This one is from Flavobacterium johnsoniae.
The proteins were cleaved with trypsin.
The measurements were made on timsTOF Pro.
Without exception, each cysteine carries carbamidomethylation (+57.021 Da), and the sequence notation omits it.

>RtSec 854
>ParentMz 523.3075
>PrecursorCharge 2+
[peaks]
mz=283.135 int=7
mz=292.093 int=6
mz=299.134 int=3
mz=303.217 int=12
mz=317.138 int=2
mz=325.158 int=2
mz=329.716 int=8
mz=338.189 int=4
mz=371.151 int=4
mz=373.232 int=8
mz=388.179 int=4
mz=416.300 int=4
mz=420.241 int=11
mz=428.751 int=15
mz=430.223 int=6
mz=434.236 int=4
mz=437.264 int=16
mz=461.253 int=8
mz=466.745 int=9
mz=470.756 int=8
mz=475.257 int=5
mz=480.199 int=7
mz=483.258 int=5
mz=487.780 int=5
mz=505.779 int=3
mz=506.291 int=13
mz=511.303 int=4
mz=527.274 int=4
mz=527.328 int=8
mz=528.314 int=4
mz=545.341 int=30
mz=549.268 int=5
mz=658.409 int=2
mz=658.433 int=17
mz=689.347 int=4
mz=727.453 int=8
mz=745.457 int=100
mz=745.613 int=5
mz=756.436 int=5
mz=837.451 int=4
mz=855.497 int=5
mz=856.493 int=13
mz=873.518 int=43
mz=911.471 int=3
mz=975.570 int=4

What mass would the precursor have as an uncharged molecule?
By the relation M = (m/z − 1.00728) × 2, M is 1044.600 Da.

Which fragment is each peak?
y2 +KR = 303.217, y3 +I = 416.300, y4 +E = 545.341, y5 +L = 658.433, y5++ = 329.716, y6 +S = 745.457, y6++ = 373.232, y7 +Q = 873.518, y7++ = 437.264, y8++ +T = 487.780, b4 = 388.179, y4-H2O = 527.328, y4-NH3 = 528.314, y6-H2O = 727.453, y7-H2O = 855.497, y7-NH3 = 856.493, y7-NH3++ = 428.751, b3-H2O = 283.135, b4-NH3 = 371.151, b5-H2O = 483.258

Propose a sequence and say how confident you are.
{"ATQSLEIKR": 0.99}